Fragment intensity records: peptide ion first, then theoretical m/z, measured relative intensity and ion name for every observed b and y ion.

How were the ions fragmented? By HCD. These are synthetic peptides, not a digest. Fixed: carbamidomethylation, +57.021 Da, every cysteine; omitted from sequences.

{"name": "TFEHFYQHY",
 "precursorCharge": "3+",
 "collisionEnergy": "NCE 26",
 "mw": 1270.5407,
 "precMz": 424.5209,
 "masses": [182.081, 249.123, 258.116, 319.140, 379.169, 413.182, 447.199, 447.698, 512.220, 515.225, 585.754, 610.262, 662.293, 757.330, 825.357, 894.389, 953.415],
 "heights": [14.0, 10.0, 2.0, 18.0, 2.0, 2.0, 4.0, 45.0, 44.0, 3.0, 100.0, 18.0, 2.0, 27.0, 2.0, 7.0, 3.0],
 "ion": ["y1", "b2", "b4²⁺", "y2", "y5²⁺", "b6²⁺", "y3", "y6²⁺", "y7²⁺", "b4", "y8²⁺", "y4", "b5", "y5", "b6", "y6", "b7"]}

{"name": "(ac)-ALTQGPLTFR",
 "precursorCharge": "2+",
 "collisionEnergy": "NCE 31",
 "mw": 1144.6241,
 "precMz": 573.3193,
 "masses": [175.119, 227.139, 317.190, 322.187, 328.187, 409.730, 423.235, 456.245, 460.253, 513.267, 516.795, 633.372, 690.393, 818.452, 919.500],
 "heights": [9.0, 35.0, 3.0, 10.0, 16.0, 3.0, 12.0, 2.0, 5.0, 8.0, 2.0, 32.0, 100.0, 45.0, 25.0],
 "ion": ["y1", "b2", "y5²⁺", "y2", "b3", "y7²⁺", "y3", "b4", "y8²⁺", "b5", "y9²⁺", "y5", "y6", "y7", "y8"]}

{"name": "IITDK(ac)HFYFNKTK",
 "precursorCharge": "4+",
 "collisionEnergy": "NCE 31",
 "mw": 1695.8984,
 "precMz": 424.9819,
 "masses": [126.090, 147.113, 213.127, 227.175, 248.160, 319.187, 376.255, 400.719, 418.893, 457.235, 474.253, 490.298, 490.917, 542.782, 627.835, 637.367, 685.349, 735.872, 800.430, 947.499, 1084.557],
 "heights": [37.0, 22.0, 2.0, 20.0, 41.0, 4.0, 21.0, 4.0, 4.0, 4.0, 10.0, 36.0, 14.0, 38.0, 65.0, 45.0, 68.0, 100.0, 42.0, 44.0, 23.0],
 "ion": ["y3³⁺", "y1", "y5³⁺", "b2", "y2", "y5²⁺", "y3", "y6²⁺", "y9³⁺", "y10³⁺", "y7²⁺", "y4", "y11³⁺", "y8²⁺", "y9²⁺", "y5", "y10²⁺", "y11²⁺", "y6", "y7", "y8"]}

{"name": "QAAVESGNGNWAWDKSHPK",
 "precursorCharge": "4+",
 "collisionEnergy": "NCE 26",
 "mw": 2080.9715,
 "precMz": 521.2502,
 "masses": [147.113, 200.103, 244.166, 271.140, 298.679, 370.208, 449.233, 480.565, 484.751, 499.251, 577.791, 634.812, 643.305, 663.323, 720.344, 748.855, 792.371, 897.458, 968.495],
 "heights": [12.0, 11.0, 27.0, 18.0, 3.0, 38.0, 19.0, 5.0, 24.0, 32.0, 38.0, 24.0, 6.0, 100.0, 56.0, 38.0, 36.0, 11.0, 4.0],
 "ion": ["y1", "b2", "y2", "b3", "y5²⁺", "b4", "y7²⁺", "y12³⁺", "y8²⁺", "b5", "y9²⁺", "y10²⁺", "b7", "y11²⁺", "y12²⁺", "y13²⁺", "y14²⁺", "y7", "y8"]}

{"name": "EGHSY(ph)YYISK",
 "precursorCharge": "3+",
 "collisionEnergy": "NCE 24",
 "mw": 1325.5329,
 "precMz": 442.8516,
 "masses": [147.113, 174.118, 234.145, 255.650, 337.181, 347.229, 510.292, 599.252, 654.192, 673.356, 817.255, 980.319],
 "heights": [29.0, 8.0, 87.0, 16.0, 4.0, 100.0, 91.0, 14.0, 8.0, 19.0, 11.0, 3.0],
 "ion": ["y1", "y3²⁺", "y2", "y4²⁺", "y5²⁺", "y3", "y4", "y9²⁺", "b5", "y5", "b6", "b7"]}

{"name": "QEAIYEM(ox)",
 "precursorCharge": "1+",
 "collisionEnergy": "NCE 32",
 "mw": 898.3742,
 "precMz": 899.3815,
 "masses": [166.053, 258.108, 295.096, 329.146, 442.230, 458.159, 605.293],
 "heights": [46.0, 41.0, 18.0, 100.0, 23.0, 33.0, 4.0],
 "ion": ["y1", "b2", "y2", "b3", "b4", "y3", "b5"]}

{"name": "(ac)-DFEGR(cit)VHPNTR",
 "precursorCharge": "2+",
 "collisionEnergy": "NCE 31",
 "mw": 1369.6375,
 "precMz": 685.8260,
 "masses": [175.119, 305.113, 362.198, 434.156, 469.252, 487.262, 491.177, 533.773, 607.307, 624.321, 648.262, 723.390, 937.496],
 "heights": [11.0, 19.0, 3.0, 24.0, 3.0, 100.0, 13.0, 4.0, 12.0, 59.0, 3.0, 43.0, 11.0],
 "ion": ["y1", "b2", "y6²⁺", "b3", "y8²⁺", "y4", "b4", "y9²⁺", "y10²⁺", "y5", "b5", "y6", "y8"]}

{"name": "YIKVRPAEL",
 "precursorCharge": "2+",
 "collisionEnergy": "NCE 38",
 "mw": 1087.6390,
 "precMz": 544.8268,
 "masses": [132.102, 277.155, 406.753, 429.234, 463.295, 504.318, 585.336, 660.419, 684.404, 812.499, 828.509, 925.583],
 "heights": [6.0, 3.0, 9.0, 5.0, 2.0, 1.0, 12.0, 2.0, 43.0, 100.0, 1.0, 13.0],
 "ion": ["y1", "b2", "y7²⁺", "y4", "y8²⁺", "b4", "y5", "b5", "y6", "y7", "b7", "y8"]}